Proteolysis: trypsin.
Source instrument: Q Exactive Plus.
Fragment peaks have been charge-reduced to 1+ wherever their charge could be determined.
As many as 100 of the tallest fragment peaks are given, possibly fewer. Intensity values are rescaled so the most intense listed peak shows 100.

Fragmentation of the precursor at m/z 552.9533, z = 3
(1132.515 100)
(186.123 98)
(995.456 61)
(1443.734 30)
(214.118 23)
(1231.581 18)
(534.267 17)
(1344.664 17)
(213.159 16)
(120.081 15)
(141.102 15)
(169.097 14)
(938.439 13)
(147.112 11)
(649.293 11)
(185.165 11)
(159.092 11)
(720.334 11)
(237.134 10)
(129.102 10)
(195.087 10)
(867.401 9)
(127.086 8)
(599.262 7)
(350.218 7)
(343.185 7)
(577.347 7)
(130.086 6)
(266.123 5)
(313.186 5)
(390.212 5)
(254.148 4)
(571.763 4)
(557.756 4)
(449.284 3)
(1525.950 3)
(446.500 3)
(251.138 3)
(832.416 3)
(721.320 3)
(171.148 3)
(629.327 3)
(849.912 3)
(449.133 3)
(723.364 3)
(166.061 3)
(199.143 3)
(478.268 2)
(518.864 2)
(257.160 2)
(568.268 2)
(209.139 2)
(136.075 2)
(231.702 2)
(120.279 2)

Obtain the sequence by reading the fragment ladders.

Converting the precursor at m/z 552.9533 (3+) to neutral mass gives 1655.838 Da.

y series, reading in from the C-terminus, initial value water plus a proton (19.018):
y1 147.112: +128.094 = K
y3 390.212: +243.100 = tentatively D + Q, or E + N, or G + W, order unknown
y5 534.267: +144.055 = tentatively G + S, order unknown
y6 649.293: +115.026 = D
y7 720.334: +71.041 = A
y8 867.401: +147.067 = F
y9 938.439: +71.038 = A
y10 995.456: +57.017 = G
y11 1132.515: +137.059 = H
y12 1231.581: +99.066 = V
y13 1344.664: +113.083 = L/I
y14 1443.734: +99.070 = V
From the last y ion up to MH+: 213.11 = tentatively G + R, or N + V, order unknown

Start at 1.007 (a proton) and follow the b series from the N-terminus:
b2 214.118: +213.111 = tentatively G + R, or N + V, order unknown
b3 313.186: +99.068 = V

Sequence with mass gaps: (213.111 Da)VLVHGAFAD(144.055 Da)(243.100 Da)K. L is written for L/I.

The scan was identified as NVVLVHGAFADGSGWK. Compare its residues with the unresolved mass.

Gap 213.111 -> NV (213.111)
Gap 144.055 -> GS (144.053)
Gap 243.100 -> GW (243.101)
Its calculated mass is 1655.842 Da, and the precursor gives 1655.838.

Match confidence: 0.99
Peaks accounted for: {"Imm-F": 120.08, "y1-H2O": 129.10, "y1-NH3": 130.09, "y1": 147.11, "Imm-W": 159.09, "internal-VV-CO": 171.15, "internal-VL-CO": 185.17, "a2": 186.12, "internal-HG": 195.09, "internal-VV": 199.14, "internal-VH-CO": 209.14, "internal-VL": 213.16, "b2": 214.12, "internal-VH": 237.13, "internal-HGA": 266.12, "b3": 313.19, "internal-LVH": 350.22, "y3": 390.21, "internal-VLVH": 449.28, "y5": 534.27, "y11-H2O++": 557.76, "y6": 649.29, "y7": 720.33, "y8": 867.40, "y9": 938.44, "y10": 995.46, "y11": 1132.52, "y12": 1231.58, "y13": 1344.66, "y14": 1443.73}